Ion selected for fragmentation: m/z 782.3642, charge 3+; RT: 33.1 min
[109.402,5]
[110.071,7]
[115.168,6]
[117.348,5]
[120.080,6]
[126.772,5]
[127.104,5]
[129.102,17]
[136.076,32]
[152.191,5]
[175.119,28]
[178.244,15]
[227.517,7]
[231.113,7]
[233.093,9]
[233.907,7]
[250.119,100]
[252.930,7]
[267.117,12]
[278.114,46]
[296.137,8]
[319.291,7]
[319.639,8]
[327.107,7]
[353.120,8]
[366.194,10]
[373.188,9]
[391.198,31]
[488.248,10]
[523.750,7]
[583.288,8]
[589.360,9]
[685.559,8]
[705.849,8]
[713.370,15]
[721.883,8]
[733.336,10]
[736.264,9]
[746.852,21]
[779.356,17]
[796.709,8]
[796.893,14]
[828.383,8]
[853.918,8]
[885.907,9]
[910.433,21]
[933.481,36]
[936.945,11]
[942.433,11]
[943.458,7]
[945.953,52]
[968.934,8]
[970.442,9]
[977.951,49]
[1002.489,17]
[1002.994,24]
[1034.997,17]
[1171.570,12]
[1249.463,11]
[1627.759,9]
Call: NYIANNVM[+15.9949]TYGEIDSRPTDR (prob. 0.90)
Mods: oxidation on M8
Elemental formula: C98H153N29O36S
Error: -2.0 ppm
Intensity explained: 42%
Bond coverage: 8 of 19
Residues whose order the peaks leave open: N1-Y2, V7-D14, S15-R16, T18-D19
Explained peaks: 136.08 = immonium Y, 175.12 = y1, 250.12 = a2, 278.11 = b2, 366.19 = y6²⁺, 373.19 = b3-H2O, 391.20 = b3, 488.25 = y4, 713.37 = y6-H2O, 828.38 = y14²⁺, 910.43 = y16-CH4SO²⁺, 942.43 = y16²⁺, 977.95 = b17²⁺

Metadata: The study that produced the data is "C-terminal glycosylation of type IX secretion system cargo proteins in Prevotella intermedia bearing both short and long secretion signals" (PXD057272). Organism(s): Prevotella intermedia ATCC 25611 = DSM 20706. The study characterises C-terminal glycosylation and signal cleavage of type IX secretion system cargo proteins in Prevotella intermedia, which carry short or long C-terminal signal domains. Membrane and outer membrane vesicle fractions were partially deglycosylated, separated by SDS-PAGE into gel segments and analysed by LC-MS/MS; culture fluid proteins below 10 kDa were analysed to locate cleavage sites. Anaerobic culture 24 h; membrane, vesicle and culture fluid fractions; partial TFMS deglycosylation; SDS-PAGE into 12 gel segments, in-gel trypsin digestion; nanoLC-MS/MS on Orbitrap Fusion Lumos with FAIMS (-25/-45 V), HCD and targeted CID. Conditions of this sample: strain: ATCC 25611; medium: brain-heart infusion and tryptic soy broth with hemin, vitamin K and cysteine; time: 24 h growth. The digest was prepared with trypsin. Acquired on Orbitrap Fusion Lumos.